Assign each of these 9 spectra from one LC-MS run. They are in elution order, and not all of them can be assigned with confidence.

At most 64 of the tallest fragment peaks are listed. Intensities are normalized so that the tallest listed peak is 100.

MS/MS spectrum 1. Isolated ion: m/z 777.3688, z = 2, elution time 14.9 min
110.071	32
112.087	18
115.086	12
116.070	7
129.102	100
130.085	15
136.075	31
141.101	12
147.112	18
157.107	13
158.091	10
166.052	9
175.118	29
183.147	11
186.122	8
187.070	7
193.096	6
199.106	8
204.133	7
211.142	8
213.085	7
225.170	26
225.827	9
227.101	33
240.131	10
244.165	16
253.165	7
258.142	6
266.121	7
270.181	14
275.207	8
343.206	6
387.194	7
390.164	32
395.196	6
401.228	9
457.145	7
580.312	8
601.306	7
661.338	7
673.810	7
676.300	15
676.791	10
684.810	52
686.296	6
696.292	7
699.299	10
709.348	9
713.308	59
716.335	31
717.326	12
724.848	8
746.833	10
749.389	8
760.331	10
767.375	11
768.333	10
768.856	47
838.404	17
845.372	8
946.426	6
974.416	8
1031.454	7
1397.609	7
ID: unknown

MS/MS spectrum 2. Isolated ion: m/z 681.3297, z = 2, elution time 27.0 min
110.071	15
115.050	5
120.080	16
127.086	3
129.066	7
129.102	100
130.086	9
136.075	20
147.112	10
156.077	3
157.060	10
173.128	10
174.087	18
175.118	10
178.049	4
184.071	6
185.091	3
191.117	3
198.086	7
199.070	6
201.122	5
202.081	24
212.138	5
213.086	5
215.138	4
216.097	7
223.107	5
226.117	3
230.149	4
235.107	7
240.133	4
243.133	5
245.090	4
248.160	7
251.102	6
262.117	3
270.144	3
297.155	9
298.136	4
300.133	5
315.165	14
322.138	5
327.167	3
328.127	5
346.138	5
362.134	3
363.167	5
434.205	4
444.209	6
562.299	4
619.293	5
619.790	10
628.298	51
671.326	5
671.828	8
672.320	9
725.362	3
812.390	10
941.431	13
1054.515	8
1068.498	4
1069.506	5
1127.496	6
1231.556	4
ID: D[Dehydrated]FTDEKEGPITK, probability 35% or anything else, probability 65%
Annotation:
129.102 → y1-H2O
120.080 → F immonium
147.112 → y1
672.320 → parent-H2O++
130.086 → y1-NH3
248.160 → y2
346.138 → b3
328.127 → b3-H2O
245.090 → b2
230.149 → y2-H2O

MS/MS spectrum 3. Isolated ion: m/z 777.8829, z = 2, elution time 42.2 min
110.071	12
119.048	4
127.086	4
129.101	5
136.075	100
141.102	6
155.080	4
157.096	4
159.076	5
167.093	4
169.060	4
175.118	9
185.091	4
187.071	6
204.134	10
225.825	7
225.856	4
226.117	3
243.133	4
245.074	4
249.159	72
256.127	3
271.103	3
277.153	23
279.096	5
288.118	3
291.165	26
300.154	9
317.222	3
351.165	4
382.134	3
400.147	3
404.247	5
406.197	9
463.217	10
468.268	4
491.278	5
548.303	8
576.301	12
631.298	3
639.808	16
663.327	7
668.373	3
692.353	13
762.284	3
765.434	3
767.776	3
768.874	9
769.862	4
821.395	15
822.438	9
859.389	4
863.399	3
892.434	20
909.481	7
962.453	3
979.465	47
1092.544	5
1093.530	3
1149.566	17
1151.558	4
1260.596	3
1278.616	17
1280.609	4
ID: not identified

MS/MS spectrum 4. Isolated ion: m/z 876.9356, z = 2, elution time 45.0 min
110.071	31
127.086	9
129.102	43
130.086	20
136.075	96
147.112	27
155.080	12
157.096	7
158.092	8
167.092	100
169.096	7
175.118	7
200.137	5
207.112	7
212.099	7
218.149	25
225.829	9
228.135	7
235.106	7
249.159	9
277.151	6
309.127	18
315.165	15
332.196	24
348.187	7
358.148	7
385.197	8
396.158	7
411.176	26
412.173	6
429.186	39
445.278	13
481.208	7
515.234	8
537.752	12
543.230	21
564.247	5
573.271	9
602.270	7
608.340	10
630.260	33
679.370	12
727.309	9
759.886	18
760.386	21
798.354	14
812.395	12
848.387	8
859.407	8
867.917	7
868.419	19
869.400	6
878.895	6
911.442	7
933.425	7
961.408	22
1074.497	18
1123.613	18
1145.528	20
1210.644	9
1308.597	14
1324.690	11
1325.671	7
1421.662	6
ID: AYH[Carbamidomethyl]NSPAYLAYINAK, probability 90%
Mass error: -3.7 ppm
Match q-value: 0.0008
Protein: SWI/SNF-related matrix-associated actin-dependent regulator of chromatin subfamily E member 1 (SMARCE1, Q969G3)
Residues: 132-146
Annotation:
136.075 → Y immonium
129.102 → y1-H2O
429.186 → b3
630.260 → b5
110.071 → H immonium
147.112 → y1
411.176 → b3-H2O
218.149 → y2
332.196 → y3
961.408 → b8
543.230 → b4
760.386 → y13++ 13C
1145.528 → b10
130.086 → y1-NH3
868.419 → parent-NH3++
1074.497 → b9
309.127 → int. H[Carbamidomethyl]N
759.886 → y13++
1123.613 → y10
315.165 → y3-NH3
1308.597 → b11
798.354 → b7
445.278 → y4
537.752 → b9++
679.370 → y6
1324.690 → y12
608.340 → y5
573.271 → b10++
1210.644 → y11
727.309 → b6
515.234 → a4
169.096 → int. PA
207.112 → a2
481.208 → b8++
228.135 → int. IN
396.158 → int. H[Carbamidomethyl]NS
235.106 → b2
602.270 → a5
867.917 → parent-H2O++
358.148 → int. YH[Carbamidomethyl]
1421.662 → b12
200.137 → y2-H2O

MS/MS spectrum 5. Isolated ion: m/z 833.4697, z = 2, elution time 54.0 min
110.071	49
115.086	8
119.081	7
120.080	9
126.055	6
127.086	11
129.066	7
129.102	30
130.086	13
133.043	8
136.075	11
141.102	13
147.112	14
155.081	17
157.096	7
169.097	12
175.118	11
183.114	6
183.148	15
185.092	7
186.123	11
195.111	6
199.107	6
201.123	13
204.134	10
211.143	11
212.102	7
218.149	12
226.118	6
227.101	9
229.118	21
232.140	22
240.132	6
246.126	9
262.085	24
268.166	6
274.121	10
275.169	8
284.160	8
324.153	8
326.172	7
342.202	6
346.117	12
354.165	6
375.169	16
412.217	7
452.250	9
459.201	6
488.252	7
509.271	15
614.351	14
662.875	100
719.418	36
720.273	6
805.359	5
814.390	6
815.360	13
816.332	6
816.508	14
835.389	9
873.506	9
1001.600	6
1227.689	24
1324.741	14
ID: no reliable match

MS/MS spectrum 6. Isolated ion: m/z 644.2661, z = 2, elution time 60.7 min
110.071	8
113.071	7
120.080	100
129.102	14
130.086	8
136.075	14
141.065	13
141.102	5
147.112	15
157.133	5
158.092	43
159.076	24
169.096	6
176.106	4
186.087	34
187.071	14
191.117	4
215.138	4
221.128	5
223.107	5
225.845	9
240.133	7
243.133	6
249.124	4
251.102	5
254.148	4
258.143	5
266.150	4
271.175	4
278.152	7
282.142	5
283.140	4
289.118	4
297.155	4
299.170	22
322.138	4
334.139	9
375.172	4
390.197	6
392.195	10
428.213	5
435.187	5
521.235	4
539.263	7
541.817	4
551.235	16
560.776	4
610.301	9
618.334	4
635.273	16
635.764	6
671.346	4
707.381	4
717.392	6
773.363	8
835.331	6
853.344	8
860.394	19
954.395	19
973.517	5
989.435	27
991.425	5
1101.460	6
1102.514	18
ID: DAFTW[Dioxidation]NMNEK, probability 90%
Mass error: -4.7 ppm
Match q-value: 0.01
Protein: SWI/SNF-related matrix-associated actin-dependent regulator of chromatin subfamily B member 1 (SMARCB1, Q12824)
Residues: 202-211
Annotation:
120.080 → F immonium
159.076 → a2
954.395 → y7
635.273 → y5
551.235 → y8++
147.112 → y1
129.102 → y1-H2O
187.071 → b2
334.139 → b3
853.344 → y6
130.086 → y1-NH3
835.331 → y6-H2O
390.197 → y3
1101.460 → y8
435.187 → b4
258.143 → y2-H2O
521.235 → y4

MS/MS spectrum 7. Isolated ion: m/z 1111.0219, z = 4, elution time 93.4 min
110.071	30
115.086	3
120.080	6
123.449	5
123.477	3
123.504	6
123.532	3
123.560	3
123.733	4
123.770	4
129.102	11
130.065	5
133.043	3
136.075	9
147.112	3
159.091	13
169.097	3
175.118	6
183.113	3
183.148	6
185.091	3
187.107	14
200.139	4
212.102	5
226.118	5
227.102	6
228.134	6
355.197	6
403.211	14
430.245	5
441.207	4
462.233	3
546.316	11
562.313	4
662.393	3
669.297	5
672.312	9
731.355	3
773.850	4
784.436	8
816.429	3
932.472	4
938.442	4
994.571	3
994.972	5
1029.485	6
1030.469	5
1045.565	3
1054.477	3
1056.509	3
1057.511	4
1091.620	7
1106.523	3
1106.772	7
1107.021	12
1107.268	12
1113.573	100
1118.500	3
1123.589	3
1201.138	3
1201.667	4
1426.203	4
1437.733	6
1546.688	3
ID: QVLVHW[Dioxidation]GFYPDSYDTWVHSNDVDAEIEDPPIPEKPWK, probability 15% or QVLVHWGFYPDSYDTW[Dioxidation]VHSNDVDAEIEDPPIPEKPWK, probability 15% or anything else, probability 70%
The site of the modification is ambiguous.
Annotation, assuming the first:
110.071 → H immonium
159.091 → W immonium
1107.021 → parent-NH3++++ 13C
1107.268 → parent-NH3++++ 13C2
546.316 → y9++
129.102 → y1-H2O
136.075 → Y immonium
784.436 → y6
1091.620 → y9
1106.772 → parent-NH3++++
355.197 → int. PEK
228.134 → b2
120.080 → F immonium
430.245 → y3
200.139 → a2
994.571 → y8
1106.523 → parent-H2O++++
147.112 → y1
1054.477 → b17-H2O++

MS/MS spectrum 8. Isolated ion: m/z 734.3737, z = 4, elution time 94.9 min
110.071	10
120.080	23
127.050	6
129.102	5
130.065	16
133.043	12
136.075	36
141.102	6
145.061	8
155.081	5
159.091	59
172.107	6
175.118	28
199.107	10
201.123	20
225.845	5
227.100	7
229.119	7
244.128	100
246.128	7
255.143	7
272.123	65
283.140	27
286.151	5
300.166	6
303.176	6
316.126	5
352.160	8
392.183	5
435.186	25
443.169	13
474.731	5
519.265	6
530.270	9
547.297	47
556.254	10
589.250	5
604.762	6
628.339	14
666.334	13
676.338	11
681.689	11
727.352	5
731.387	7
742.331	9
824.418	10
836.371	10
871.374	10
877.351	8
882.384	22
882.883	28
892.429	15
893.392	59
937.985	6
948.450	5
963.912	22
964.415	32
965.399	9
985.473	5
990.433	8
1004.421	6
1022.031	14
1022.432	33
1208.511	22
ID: RSQFFPEPAGGLWSIRPQN[Deamidated]GWSFIR, probability 85% or anything else, probability 15%
Mass error: -2.3 ppm
Protein: Chromatin-remodeling ATPase INO80 (INO80, Q9ULG1)
Residues: 1065-1089
Annotation:
159.091 → W immonium
175.118 → y1
120.080 → F immonium
892.429 → b7
1022.031 → y18++
666.334 → b5
681.689 → y18+++
824.418 → y13++
731.387 → y12++
937.985 → y16++
519.265 → b4

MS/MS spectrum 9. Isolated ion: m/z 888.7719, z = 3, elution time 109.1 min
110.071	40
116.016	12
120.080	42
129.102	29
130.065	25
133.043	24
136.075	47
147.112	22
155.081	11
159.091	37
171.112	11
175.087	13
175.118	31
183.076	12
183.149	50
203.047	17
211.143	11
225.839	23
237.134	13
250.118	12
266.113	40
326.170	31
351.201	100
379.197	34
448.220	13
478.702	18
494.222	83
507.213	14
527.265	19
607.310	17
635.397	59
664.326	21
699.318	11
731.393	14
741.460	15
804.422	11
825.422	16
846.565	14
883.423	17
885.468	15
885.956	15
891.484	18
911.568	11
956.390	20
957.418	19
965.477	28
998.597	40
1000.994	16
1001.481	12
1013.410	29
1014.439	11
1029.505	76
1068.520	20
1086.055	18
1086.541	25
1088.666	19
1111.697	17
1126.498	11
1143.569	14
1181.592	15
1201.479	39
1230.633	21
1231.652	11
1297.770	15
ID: [Glu->pyro-Glu]-EGPIDLGAC[Carbamidomethyl]NQDDWISAVRPVIEK, probability 75% or anything else, probability 25%
Annotation:
351.201 → a4
494.222 → b5
1029.505 → y18++
266.113 → b3
998.597 → y9
159.091 → W immonium
379.197 → b4
326.170 → int. PID
129.102 → y1-H2O
965.477 → y16++
133.043 → C(cam) immonium
147.112 → y1
664.326 → b7
1086.055 → y19++
1111.697 → y10
607.310 → b6
1000.994 → y17++
1297.770 → y11
885.468 → y15++
741.460 → y6
1143.569 → y20++
911.568 → y8

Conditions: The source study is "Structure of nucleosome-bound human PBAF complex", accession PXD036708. The sample was taken from Homo sapiens. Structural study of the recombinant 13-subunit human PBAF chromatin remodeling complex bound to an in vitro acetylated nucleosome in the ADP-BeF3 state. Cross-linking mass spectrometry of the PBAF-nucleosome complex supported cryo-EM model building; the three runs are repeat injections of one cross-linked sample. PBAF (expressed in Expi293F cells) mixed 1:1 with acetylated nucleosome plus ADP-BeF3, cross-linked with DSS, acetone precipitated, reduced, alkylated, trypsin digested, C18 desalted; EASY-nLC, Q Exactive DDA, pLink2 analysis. Conditions of this sample: strain: Expi293F; material: purified recombinant PBAF complex bound to acetylated nucleosome; treatment: DSS cross-linking with ADP-BeF3. The digestion used trypsin. Setup: Q Exactive, HCD.